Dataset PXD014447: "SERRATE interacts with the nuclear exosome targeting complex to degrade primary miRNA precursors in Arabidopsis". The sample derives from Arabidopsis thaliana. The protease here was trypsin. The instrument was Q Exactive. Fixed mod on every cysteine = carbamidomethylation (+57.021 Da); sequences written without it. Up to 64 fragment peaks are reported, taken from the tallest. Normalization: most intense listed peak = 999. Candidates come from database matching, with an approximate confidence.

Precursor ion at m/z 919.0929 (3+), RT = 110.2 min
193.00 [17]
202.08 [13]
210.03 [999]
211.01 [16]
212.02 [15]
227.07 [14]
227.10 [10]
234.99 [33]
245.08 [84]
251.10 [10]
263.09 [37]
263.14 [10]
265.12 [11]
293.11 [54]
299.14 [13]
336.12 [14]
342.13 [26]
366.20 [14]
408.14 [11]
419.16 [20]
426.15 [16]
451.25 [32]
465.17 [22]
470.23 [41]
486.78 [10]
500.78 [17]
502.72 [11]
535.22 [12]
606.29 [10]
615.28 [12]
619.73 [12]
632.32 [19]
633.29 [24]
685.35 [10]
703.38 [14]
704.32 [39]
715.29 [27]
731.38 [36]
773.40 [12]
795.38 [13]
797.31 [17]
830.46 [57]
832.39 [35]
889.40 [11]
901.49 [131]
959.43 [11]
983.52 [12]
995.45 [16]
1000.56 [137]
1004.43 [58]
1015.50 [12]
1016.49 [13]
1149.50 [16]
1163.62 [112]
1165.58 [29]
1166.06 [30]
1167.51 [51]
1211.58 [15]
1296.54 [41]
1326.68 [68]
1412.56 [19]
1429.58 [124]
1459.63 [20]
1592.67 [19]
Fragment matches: y2+ (263.09) | y3+ (426.15) | y7+ (797.31) | y12+ (1429.58) | y12++ (715.29) | y13+ (1592.67) | b6+ (632.32) | b7+ (731.38) | b7++ (366.20) | b8+ (830.46) | b9+ (901.49) | b9++ (451.25) | b10+ (1000.56) | b10++ (500.78) | b11+ (1163.62) | b12+ (1326.68) | b18++ (1015.50) | b21++ (1165.58) | y2-H2O+ (245.08) | y3-H2O+ (408.14) | y12-NH3+ (1412.56) | y17-NH3++ (1004.43) | b6-NH3+ (615.28) | b10-NH3+ (983.52) | internal GDY (336.12) | internal PED (342.13) | internal GDYE (465.17) | internal PEDK (470.23) | internal PEDKY (633.29) | internal PEDKYA (704.32)
Putative peptide: KFGGNQVVAVYYPEDKYAQGDYED
Assignment confidence: 0.90
Runners-up: none
Theoretical neutral mass: 2754.2449 Da
Mass error: +4.3 ppm
Bond coverage: 11 of 23
Order not shown by the fragments: K1-Q6, P13-Y17, Q19-D21, E23-D24